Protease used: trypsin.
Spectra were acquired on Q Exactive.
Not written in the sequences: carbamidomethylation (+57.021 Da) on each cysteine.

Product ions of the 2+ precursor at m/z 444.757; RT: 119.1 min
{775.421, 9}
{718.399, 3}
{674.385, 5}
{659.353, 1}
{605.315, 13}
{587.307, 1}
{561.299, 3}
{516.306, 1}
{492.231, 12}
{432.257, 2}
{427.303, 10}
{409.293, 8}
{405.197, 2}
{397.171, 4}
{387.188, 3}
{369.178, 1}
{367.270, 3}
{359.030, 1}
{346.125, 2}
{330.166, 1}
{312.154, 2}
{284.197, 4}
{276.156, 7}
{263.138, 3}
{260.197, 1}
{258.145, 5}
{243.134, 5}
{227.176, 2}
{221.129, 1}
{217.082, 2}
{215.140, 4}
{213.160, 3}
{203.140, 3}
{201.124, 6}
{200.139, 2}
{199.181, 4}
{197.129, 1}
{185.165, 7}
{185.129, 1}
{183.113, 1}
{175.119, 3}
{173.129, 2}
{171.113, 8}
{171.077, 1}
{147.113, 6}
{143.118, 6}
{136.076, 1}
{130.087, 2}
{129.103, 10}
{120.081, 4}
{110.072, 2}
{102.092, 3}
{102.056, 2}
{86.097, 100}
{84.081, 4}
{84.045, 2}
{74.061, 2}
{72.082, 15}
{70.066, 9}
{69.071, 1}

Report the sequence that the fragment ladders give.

Precursor m/z = 444.757, charge = 2+, neutral mass = 887.499 Da.

From a start of water plus a proton (19.018), the y ions read from the C-terminal end:
y1 147.113: +128.095 = K
y2 276.156: +129.043 = E
y3 405.197: +129.041 = E
y4 492.231: +87.034 = S
y5 605.315: +113.084 = L/I
y6 718.399: +113.084 = L/I
y7 775.421: +57.022 = G
How far from the last y ion to MH+? 113.09 = L/I

The b-ion series, read from the N-terminus, with a start of 1.007 (one proton):
b2 171.113: +170.106 = a gap consistent with A + V, or G + L/I
b3 284.197: +113.084 = L/I

For the matched peptide, LGILSEEK, the calculated mass is 887.496 Da. Note that the steps do not separate L from I.

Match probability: 99%
Assigned peaks: y(1) (147.11), y(2) (276.16), y(3) (405.20), y(4) (492.23), y(5) (605.32), y(6) (718.40), y(7) (775.42), b(2) (171.11), b(3) (284.20), y(1)-H2O (129.10), y(1)-NH3 (130.09), y(2)-H2O (258.15), y(3)-H2O (387.19), y(5)-H2O (587.31), a(2) (143.12), LS-CO internal (173.13), LS-H2O internal (183.11), IL-CO internal (199.18), LS internal (201.12), SE internal (217.08), IL internal (227.18), LSE-H2O internal (312.15), LSE internal (330.17), SEE internal (346.13), Imm-E-H2O (84.05), Imm-K-NH3 (84.08), Imm-L/I (86.10), Imm-E (102.06)